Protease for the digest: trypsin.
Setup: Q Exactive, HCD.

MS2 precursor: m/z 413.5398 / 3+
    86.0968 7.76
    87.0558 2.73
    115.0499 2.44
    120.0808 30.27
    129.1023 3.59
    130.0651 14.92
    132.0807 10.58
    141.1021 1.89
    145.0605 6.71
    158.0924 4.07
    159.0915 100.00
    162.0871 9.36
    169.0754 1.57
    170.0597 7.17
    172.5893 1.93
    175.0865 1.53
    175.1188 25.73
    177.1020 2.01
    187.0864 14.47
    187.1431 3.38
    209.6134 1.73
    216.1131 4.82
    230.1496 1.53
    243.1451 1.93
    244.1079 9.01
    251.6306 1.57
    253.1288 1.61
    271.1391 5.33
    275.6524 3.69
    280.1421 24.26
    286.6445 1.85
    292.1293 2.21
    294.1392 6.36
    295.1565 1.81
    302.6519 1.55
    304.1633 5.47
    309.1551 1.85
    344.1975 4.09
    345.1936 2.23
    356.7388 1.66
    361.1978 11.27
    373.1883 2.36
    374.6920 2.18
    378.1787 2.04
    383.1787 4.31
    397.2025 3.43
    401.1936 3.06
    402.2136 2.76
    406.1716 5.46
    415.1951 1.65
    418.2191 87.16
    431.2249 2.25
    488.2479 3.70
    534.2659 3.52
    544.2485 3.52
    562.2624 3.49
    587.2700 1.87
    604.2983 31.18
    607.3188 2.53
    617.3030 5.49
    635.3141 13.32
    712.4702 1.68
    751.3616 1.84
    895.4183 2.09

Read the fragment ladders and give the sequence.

Precursor m/z = 413.5398, charge = 3+, neutral mass = 1237.598 Da.

The y ions, taken from the C-terminus, build up from water plus a proton (19.018):
y1 175.1188: +156.1010 = R
y2 361.1978: +186.0790 = W
y3 418.2191: +57.0213 = G
y4 604.2983: +186.0792 = W
y5 751.3616: +147.0633 = F
y7 895.4183: +144.0567 = maybe G + S; order not shown
The gap from the last y ion to the whole peptide (MH+) is 343.19, which corresponds to a gap (residues unknown)

b series, read from the N-terminus, starting from a proton (1.007):
b(n) 431.2249: +430.2176 = a gap (residues unknown)
b(n) 488.2479: +57.0230 = G
b(n) 635.3141: +147.0662 = F

The complement of y 895.4183 lies 87.03 from b 431.2249: S

Result: (343.19 Da)SGFWGWR, incomplete where a mass is shown.

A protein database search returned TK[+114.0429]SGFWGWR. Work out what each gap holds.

The gap of 343.19 is TK[+114.0429], calculated 343.186.
Whole peptide: calculated 1237.599 Da, measured 1237.598.

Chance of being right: 0.99
Ions assigned: 175.1188 [y(1)], 361.1978 [y(2)], 418.2191 [y(3)], 209.6134 [y(3) 2+], 604.2983 [y(4)], 302.6519 [y(4) 2+], 751.3616 [y(5)], 895.4183 [y(7)], 431.2249 [b(3)], 216.1131 [b(3) 2+], 488.2479 [b(4)], 635.3141 [b(5)], 158.0924 [y(1)-NH3], 172.5893 [y(2)-NH3 2+], 401.1936 [y(3)-NH3], 587.2700 [y(4)-NH3], 294.1392 [y(4)-NH3 2+], 617.3030 [b(5)-H2O], 309.1551 [b(5)-H2O 2+], 607.3188 [a(5)], 145.0605 [SG internal], 244.1079 [WG internal], 292.1293 [SGF internal], 534.2659 [K[+114.0429]SGF internal], 120.0808 [immonium F], 159.0915 [immonium W]